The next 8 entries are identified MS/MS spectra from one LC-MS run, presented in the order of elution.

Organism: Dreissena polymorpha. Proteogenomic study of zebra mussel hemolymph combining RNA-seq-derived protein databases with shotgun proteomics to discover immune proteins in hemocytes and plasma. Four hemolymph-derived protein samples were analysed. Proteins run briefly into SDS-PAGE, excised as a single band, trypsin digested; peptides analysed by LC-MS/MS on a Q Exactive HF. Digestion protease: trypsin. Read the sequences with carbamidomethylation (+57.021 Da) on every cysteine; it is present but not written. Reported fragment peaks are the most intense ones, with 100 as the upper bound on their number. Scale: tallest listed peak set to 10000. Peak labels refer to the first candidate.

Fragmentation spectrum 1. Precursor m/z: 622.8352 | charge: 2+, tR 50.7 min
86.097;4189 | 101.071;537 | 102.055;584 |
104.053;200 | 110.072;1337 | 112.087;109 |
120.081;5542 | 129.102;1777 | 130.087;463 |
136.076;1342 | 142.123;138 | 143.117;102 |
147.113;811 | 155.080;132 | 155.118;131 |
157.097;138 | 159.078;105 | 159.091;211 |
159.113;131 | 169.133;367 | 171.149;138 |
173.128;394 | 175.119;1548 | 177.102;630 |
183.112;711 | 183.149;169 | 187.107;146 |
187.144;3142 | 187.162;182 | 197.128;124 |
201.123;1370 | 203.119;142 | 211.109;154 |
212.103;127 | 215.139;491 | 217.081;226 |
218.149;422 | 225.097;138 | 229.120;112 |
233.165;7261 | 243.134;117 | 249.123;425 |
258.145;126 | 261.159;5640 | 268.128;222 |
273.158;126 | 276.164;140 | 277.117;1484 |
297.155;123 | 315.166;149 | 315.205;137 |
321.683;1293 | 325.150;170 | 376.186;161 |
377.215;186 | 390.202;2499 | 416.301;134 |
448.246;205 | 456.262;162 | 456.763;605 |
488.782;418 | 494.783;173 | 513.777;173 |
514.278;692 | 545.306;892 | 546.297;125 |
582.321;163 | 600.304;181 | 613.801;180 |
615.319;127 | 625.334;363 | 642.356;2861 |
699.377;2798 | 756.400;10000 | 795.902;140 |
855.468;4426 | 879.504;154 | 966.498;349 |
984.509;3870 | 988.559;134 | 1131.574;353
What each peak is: y1 +R 175.119 | y2 +T 276.164 | y3 +T 377.215 | y5 +PA 545.306 | y6 +P 642.356 | y6^2 321.683 | y7 +G 699.377 | y8 +G 756.400 | y9 +V 855.468 | y10 +E 984.509 | y11 +F 1131.574 | b2 +LF 261.159 | b3 +E 390.202 | b5 +VG 546.297 | y6-NH3 625.334 | y10-H2O 966.498 | a2 233.165 | int(VG-CO) 129.102 | int(GP) 155.080 | int(VG) 157.097 | int(EV-CO) 201.123 | int(EV-H2O) 211.109 | int(GGP) 212.103 | int(EV) 229.120 | int(FE-CO) 249.123 | int(FE) 277.117 | int(FEV) 376.186 | Imm-L/I 86.097 | Imm-E 102.055 | Imm-R-NH3 112.087 | Imm-F 120.081
Possible peptides:
  LFEVGGPPATTR	secure, 99%
Formula: C56H89N15O17
Backbone bonds with an ion: 10 of 11
Neutral mass: 1243.656 Da

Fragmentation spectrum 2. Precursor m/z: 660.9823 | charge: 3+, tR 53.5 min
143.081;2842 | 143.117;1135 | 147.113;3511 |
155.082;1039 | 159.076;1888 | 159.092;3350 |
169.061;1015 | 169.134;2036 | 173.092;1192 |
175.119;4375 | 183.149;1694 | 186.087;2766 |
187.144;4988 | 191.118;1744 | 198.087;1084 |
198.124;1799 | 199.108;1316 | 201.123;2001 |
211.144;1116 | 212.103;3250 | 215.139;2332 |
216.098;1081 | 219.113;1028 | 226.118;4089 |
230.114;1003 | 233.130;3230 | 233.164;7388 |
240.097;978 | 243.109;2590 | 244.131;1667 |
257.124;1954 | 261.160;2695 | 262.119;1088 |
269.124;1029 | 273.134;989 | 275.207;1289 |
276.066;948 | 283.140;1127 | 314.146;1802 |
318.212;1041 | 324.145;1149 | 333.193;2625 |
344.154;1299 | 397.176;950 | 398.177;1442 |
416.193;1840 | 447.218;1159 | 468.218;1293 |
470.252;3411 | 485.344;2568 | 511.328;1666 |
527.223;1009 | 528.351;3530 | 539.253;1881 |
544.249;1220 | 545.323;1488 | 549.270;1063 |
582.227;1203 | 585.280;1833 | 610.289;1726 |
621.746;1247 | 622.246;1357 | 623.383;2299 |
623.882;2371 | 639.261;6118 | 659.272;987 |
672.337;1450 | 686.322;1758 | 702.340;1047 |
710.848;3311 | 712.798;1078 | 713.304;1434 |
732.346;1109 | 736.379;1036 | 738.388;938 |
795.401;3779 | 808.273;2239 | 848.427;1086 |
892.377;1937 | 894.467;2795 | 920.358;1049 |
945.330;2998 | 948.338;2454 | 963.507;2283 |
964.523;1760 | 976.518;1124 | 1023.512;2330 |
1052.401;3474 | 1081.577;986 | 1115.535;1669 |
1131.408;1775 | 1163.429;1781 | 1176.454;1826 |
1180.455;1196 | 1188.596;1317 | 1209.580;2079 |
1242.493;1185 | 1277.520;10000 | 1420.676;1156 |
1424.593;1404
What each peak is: y1 +K 147.113 | y4 +NGE 447.218 | y5 +Y 610.289 | y6 +K 738.388 | y7 +G 795.401 | y8 +V 894.467 | y9 +E 1023.512 | y10 +W 1209.580 | y12 +PN 1420.676 | y12^2 710.848 | b2 +LF 261.160 | y12-NH3^2 702.340 | b5-NH3 544.249 | a2 233.164 | Imm-W 159.092
Possible peptides:
  LFANDPNWEVGKYNGEK	probable, 90%
Formula: C90H129N23O28
Backbone bonds with an ion: 10 of 16
Neutral mass: 1979.925 Da
Likely also present: AATGGQAFPQCCFDHWK (3+), giving b2 143.081 | b3 244.131 | y2 333.193 | y3 470.252 | y4 585.280 | y5 732.346 | y6 892.377 | y7 1052.401 | y9 1277.520 | y10 1424.593

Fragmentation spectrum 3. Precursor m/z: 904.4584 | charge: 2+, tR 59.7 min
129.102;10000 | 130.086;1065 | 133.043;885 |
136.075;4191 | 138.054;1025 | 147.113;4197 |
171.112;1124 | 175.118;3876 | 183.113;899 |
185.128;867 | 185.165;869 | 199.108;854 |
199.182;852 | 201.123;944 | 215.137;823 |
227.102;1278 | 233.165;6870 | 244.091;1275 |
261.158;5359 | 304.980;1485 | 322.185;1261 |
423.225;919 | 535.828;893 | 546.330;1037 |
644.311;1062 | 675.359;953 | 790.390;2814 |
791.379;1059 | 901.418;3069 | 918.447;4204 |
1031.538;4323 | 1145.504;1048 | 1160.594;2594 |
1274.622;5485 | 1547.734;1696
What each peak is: y1 +K 147.113 | y5 546.330 | y6 +E 675.359 | y7 +D 790.390 | y8 +Q 918.447 | y9 +I 1031.538 | y10 +E 1160.594 | y11 +N 1274.622 | y14 +SSV 1547.734 | b2 +LF 261.158 | y1-H2O 129.102 | y1-NH3 130.086 | y8-NH3 901.418 | a2 233.165 | int(AL) 185.128 | int(NE) 244.091
Possible peptides:
  LFSSVNEIQDENTALK	secure, 99%
Formula: C78H126N20O29
Backbone bonds with an ion: 9 of 15
Neutral mass: 1806.902 Da

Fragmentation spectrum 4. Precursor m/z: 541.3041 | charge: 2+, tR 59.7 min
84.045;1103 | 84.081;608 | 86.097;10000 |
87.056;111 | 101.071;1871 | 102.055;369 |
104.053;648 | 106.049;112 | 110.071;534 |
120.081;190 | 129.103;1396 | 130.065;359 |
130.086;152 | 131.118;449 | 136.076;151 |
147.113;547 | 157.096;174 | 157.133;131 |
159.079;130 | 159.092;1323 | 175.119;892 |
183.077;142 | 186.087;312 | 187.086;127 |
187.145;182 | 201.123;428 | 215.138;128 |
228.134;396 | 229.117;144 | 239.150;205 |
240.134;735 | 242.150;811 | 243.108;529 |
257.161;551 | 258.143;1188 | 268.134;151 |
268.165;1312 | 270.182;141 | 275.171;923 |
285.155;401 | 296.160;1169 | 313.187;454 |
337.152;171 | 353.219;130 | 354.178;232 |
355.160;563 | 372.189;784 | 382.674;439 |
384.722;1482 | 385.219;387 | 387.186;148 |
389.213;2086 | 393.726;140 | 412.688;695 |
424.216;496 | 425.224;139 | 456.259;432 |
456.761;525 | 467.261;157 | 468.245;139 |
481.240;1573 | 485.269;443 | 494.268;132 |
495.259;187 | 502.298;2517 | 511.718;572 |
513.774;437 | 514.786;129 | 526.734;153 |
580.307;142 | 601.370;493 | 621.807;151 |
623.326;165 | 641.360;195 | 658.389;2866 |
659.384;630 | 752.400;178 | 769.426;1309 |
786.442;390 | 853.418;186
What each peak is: y1 +K 147.113 | y2 +Q 275.171 | y3 +N 389.213 | y4 +L 502.298 | y5 +V 601.370 | y6 +G 658.389 | y7 +Q 786.442 | y7^2 393.726 | b2 +[Gln->pyro-Glu]-QA 183.077 | b3 +I 296.160 | b4 +Q 424.216 | b5 +G 481.240 | b6 +V 580.307 | y1-H2O 129.103 | y1-NH3 130.086 | y2-H2O 257.161 | y2-NH3 258.143 | y3-NH3 372.189 | y4-NH3 485.269 | y6-NH3 641.360 | y7-NH3 769.426 | y7-NH3^2 385.219 | a1 84.045 | a3 268.165 | int(GV) 157.096 | int(QG) 186.087 | int(LN) 228.134 | int(IQ) 242.150 | int(NQ) 243.108 | int(GVL) 270.182 | int(QGV) 285.155 | int(AIQ) 313.187 | Imm-K-NH3 84.081 | Imm-L/I 86.097 | Imm-N 87.056 | Imm-Q 101.071
Possible peptides:
  [Gln->pyro-Glu]-QAIQGVLNQK	secure, 99%
Formula: C47H80N14O15
Backbone bonds with an ion: 8 of 9
Neutral mass: 1080.594 Da

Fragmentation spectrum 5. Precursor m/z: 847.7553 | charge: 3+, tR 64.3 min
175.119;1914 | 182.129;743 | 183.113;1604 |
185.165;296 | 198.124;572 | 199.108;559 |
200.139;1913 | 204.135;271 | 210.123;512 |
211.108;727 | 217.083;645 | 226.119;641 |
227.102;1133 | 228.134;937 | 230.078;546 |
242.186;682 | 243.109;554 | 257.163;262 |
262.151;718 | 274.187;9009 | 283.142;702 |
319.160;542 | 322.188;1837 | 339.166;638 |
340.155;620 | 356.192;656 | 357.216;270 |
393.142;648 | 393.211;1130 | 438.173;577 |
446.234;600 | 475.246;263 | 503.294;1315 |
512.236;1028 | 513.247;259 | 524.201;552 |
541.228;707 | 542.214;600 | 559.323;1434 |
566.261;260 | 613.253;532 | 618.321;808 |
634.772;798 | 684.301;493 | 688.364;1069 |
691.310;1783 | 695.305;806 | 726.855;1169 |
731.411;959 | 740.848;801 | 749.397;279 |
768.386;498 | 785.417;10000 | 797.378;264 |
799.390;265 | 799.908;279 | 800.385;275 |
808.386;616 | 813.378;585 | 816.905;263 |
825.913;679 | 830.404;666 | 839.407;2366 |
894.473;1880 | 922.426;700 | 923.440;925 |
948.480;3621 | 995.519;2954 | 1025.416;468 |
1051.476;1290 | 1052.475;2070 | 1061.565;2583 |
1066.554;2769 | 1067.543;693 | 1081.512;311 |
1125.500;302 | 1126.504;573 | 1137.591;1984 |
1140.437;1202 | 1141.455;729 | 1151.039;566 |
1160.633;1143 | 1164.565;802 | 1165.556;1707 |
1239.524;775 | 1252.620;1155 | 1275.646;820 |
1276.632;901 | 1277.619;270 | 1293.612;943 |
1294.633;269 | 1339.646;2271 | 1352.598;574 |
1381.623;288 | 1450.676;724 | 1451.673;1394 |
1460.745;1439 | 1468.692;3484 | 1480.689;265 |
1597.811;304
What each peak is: y1 +R 175.119 | y2 +V 274.187 | y4 +GD 446.234 | y5 +I 559.323 | y6 +E 688.364 | y7 +P 785.417 | y7^2 393.211 | y8 +Y 948.480 | y9 +L 1061.565 | y10 +V 1160.633 | y11 +D 1275.646 | y13 +GQ 1460.745 | y14 +H 1597.811 | b2 +IK 242.186 | b3 +D 357.216 | b8 1081.512 | b11 +GQD 1381.623 | b11^2 691.310 | b12 +V 1480.689 | b12^2 740.848 | b13^2 +L 797.378 | y2-NH3 257.163 | y7-NH3 768.386 | int(DNY) 393.142 | int(HGQD) 438.173 | int(PEIGD) 512.236
Possible peptides:
  IKDNYFYHGQDVLYPEIGDVR	secure, 99%
Formula: C117H169N29O35
Backbone bonds with an ion: 14 of 20
Neutral mass: 2540.244 Da

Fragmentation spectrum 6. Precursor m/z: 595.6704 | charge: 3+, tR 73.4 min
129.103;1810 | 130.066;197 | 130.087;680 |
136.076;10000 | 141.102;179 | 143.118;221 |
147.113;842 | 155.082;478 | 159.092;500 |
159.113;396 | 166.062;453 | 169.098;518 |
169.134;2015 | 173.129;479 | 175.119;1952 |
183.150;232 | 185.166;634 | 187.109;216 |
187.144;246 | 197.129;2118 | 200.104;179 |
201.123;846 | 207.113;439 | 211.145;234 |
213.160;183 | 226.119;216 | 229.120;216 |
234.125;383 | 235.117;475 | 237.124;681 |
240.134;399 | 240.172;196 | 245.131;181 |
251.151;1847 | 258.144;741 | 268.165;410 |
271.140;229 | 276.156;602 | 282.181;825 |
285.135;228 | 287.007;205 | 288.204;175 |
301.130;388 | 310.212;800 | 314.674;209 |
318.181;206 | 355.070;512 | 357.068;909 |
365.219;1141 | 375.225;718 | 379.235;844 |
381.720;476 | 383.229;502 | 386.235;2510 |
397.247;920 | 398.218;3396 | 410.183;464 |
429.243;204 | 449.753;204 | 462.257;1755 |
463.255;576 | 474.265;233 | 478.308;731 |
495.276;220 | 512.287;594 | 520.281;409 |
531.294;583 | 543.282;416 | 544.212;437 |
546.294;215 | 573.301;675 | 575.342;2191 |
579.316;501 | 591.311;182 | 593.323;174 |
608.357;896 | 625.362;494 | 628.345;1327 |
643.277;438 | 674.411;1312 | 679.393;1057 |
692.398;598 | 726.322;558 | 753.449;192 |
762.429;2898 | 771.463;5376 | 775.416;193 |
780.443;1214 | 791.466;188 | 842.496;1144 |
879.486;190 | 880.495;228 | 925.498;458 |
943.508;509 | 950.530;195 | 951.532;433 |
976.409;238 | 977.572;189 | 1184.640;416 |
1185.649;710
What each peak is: y1 +K 147.113 | y2 +E 276.156 | y3 +V 375.225 | y4 +S 462.257 | y5 +I 575.342 | y6 +V 674.411 | y7 +P 771.463 | y7^2 386.235 | y8 +A 842.496 | y14^3 512.287 | b2 +IH 251.151 | b3 +F 398.218 | b4 +P 495.276 | b5 +L 608.357 | b6 +A 679.393 | b7 +T 780.443 | b8 +Y 943.508 | y1-H2O 129.103 | y1-NH3 130.087 | y2-H2O 258.144 | y7-H2O 753.449 | b7-H2O 762.429 | b7-H2O^2 381.720 | b8-H2O 925.498 | b8-H2O^2 463.255 | int(AP-CO) 141.102 | int(SV-CO) 159.113 | int(AP) 169.098 | int(PV-CO) 169.134 | int(IS-CO) 173.129 | int(PL-CO) 183.150 | int(VI-CO) 185.166 | int(SV) 187.109 | int(PV) 197.129 | int(IS) 201.123 | int(PL) 211.145 | int(VI) 213.160 | int(VE) 229.120 | int(FP) 245.131 | int(APV) 268.165 | int(PLA) 282.181 | int(HF) 285.135 | int(PVI) 310.212 | int(PLAT) 383.229 | int(PVIS) 397.247 | int(PLATY) 546.294 | int(PVISVE) 625.362 | Imm-Y 136.076
Possible peptides:
  IHFPLATYAPVISVEK	secure, 99%
Formula: C86H133N19O22
Backbone bonds with an ion: 14 of 15
Neutral mass: 1783.989 Da

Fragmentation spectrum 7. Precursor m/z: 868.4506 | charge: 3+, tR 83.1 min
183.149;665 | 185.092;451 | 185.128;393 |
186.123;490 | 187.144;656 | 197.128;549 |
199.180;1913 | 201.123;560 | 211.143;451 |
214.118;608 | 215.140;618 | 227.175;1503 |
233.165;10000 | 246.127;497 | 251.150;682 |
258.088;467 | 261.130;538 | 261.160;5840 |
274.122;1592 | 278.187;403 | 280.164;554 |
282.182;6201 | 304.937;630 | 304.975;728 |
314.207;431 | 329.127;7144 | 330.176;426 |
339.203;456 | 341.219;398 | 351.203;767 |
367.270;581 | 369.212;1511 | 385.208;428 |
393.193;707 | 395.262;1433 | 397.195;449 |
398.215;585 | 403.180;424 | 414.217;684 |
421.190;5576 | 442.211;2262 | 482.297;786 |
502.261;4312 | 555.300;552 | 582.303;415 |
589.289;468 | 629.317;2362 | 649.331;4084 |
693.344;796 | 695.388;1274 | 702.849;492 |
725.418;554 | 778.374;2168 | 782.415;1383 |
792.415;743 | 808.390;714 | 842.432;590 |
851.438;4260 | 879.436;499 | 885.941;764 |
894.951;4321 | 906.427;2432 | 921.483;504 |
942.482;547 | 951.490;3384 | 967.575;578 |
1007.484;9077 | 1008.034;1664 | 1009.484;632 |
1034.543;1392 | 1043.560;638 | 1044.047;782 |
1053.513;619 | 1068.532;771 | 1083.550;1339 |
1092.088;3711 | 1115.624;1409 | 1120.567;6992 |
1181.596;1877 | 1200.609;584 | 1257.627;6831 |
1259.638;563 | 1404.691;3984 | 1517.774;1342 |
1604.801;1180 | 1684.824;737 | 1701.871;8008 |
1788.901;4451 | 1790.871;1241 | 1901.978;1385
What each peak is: y4 502.261 | y5 +F 649.331 | y6 +E 778.374 | y7 +Q 906.427 | y8 +T 1007.484 | y9 +L 1120.567 | y10 +H 1257.627 | y10^2 629.317 | y11 +F 1404.691 | y11^2 702.849 | y12 +L 1517.774 | y13 +S 1604.801 | y14 +P 1701.871 | y14^2 851.438 | y15 +S 1788.901 | y15^2 894.951 | y16 +L 1901.978 | y16^2 951.490 | y17^2 +I 1008.034 | y18^2 +A 1043.560 | y19^2 +P 1092.088 | b2 +FL 261.160 | b3 +C 421.190 | b5 +PA 589.289 | y14-NH3 1684.824 | y14-H2O^2 842.432 | y15-H2O^2 885.941 | y16-H2O^2 942.482 | y18-H2O^2 1034.543 | y19-NH3^2 1083.550 | b3-H2O 403.180 | a2 233.165 | a3 393.193 | int(SP) 185.092 | int(AI) 185.128 | int(LT-CO) 187.144 | int(LT-H2O) 197.128 | int(IL-CO) 199.180 | int(LS) 201.123 | int(LT) 215.140 | int(IL) 227.175 | int(LC-CO) 246.127 | int(HL) 251.150 | int(LC) 274.122 | int(PAI) 282.182 | int(ILS) 314.207 | int(CPA) 329.127 | int(LSPS) 385.208 | int(LCPA) 442.211 | int(PAILS) 482.297 | int(PSLFH) 582.303 | int(PSLFHL) 695.388
Possible peptides:
  FLCPAILSPSLFHLTQEFPTER	secure, 99%
Formula: C121H183N29O33S
Backbone bonds with an ion: 17 of 21
Neutral mass: 2602.330 Da

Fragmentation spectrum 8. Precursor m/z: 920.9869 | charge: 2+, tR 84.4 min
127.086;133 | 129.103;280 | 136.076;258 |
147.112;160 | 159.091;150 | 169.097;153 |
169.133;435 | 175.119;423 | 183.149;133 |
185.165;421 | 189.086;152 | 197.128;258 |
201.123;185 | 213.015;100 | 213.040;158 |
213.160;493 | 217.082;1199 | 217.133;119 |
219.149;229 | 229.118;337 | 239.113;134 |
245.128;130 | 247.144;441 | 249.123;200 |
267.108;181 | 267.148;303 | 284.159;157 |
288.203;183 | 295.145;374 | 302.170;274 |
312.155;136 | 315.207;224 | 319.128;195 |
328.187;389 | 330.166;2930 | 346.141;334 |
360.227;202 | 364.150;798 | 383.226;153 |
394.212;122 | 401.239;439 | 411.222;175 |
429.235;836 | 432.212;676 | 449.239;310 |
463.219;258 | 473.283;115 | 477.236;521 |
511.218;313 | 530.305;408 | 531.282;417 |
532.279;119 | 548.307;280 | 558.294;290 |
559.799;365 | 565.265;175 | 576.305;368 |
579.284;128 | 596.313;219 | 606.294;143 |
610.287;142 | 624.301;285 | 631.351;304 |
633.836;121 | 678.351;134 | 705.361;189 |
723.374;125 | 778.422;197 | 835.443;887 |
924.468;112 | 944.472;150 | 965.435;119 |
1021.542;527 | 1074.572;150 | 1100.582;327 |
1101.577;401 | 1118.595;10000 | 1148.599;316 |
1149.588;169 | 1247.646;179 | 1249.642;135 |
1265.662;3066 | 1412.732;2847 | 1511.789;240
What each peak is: y1 +R 175.119 | y2 +L 288.203 | y4 +AN 473.283 | y5 +G 530.305 | y6 +T 631.351 | y7 +F 778.422 | y8 +G 835.443 | y10 +VS 1021.542 | y11 +P 1118.595 | y11^2 559.799 | y12 +F 1265.662 | y13 +F 1412.732 | y14 +V 1511.789 | b2 +TD 217.082 | b3 +L 330.166 | b4 +V 429.235 | b5 +F 576.305 | b6 +F 723.374 | y11-H2O 1100.582 | y11-NH3 1101.577 | y12-H2O 1247.646 | b3-H2O 312.155 | b4-H2O 411.222 | b5-H2O 558.294 | b6-H2O 705.361 | a2 189.086 | a3 302.170 | a4 401.239 | a5 548.307 | int(PV-CO) 169.133 | int(LV-CO) 185.165 | int(PV) 197.128 | int(DL-CO) 201.123 | int(LV) 213.160 | int(FP-CO) 217.133 | int(VF-CO) 219.149 | int(DL) 229.118 | int(FP) 245.128 | int(VF) 247.144 | int(FT) 249.123 | int(FF-CO) 267.148 | int(PVS) 284.159 | int(FF) 295.145 | int(DLV) 328.187 | int(LVF) 360.227 | int(VFF) 394.212
Possible peptides:
  TDLVFFPVSGFTGANLR	secure, 99%
Formula: C86H129N21O24
Backbone bonds with an ion: 13 of 16
Neutral mass: 1839.959 Da